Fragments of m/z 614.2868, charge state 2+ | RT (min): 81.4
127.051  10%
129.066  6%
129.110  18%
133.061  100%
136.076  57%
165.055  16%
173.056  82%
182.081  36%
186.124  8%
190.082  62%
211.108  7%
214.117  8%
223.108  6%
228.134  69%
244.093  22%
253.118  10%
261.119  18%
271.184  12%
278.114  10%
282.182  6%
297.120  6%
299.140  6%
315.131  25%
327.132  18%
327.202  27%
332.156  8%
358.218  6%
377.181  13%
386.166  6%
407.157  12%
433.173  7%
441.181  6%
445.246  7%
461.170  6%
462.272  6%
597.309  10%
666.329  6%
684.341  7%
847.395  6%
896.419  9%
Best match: INVYYNEAAGN
Assignment confidence: 99%
Error: +1.9 ppm
Matched intensity: 76%
Species: Homo sapiens
Specificity: one end was not made by the enzyme
Fragment assignments: 129.07 (AG internal) | 133.06 (y1+) | 136.08 (immonium Y) | 173.06 (y2-NH3+) | 186.12 (NV-CO internal) | 190.08 (y2+) | 211.11 (b2-NH3+) | 214.12 (NV internal) | 228.13 (b2+) | 244.09 (y3-NH3+) | 261.12 (y3+) | 278.11 (YN internal) | 299.14 (YY-CO internal) | 315.13 (y4-NH3+) | 327.13 (YY internal) | 327.20 (b3+) | 332.16 (y4+) | 377.18 (NVY internal) | 386.17 (NEAA internal) | 407.16 (YNE internal) | 896.42 (b7+)

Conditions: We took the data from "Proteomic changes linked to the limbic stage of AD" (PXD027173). The specimen is from Homo sapiens. The sample: material: brain tissue, entorhinal cortex; clinical group: Alzheimer's disease (Braak stage III-IV); extract: NAS-d3 chemical acetylation, unenriched peptides (global proteome and acetylome). enzyme=trypsin. Precursors were fragmented using HCD; instrument: Q Exactive HF.